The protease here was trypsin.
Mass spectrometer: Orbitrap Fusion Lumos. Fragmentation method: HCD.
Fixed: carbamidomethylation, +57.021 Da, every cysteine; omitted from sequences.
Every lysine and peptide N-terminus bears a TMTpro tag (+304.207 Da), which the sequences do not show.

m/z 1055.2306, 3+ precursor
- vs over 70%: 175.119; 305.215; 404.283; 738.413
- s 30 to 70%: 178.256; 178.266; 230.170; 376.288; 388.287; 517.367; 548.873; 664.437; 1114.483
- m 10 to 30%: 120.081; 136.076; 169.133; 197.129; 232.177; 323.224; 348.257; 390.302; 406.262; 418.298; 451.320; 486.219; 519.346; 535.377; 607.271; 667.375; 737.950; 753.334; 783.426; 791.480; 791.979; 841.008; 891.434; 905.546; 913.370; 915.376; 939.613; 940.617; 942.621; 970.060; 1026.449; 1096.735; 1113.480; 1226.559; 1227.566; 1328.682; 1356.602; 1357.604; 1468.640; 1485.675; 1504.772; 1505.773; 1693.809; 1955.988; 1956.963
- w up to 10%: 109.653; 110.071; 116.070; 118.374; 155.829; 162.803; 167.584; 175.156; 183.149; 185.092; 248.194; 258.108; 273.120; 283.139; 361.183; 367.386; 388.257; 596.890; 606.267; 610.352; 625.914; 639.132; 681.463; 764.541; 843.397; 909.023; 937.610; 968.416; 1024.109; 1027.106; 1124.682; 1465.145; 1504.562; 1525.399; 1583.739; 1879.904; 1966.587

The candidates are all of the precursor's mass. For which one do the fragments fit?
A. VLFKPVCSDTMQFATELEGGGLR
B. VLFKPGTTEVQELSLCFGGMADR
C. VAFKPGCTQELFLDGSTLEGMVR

Select B (VLFKPGTTEVQELSLCFGGMADR).

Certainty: high, 99%
Matched peaks: 120.081 is Imm-F, 175.119 is y1, 273.120 is y2-NH3, 305.215 is cleaved tag, 361.183 is y3, 376.288 is a1, 404.283 is b1, 486.219 is EVQE internal, 517.367 is b2, 548.873 is b4 2+, 606.267 is y6, 625.914 is b6 2+, 664.437 is b3, 753.334 is y7, 791.480 is b9 2+, 791.979 is b9 2+ iso1, 841.008 is b10 2+, 913.370 is y8, 1026.449 is y9, 1096.735 is b4, 1113.480 is y10, 1114.483 is y10 iso1, 1226.559 is y11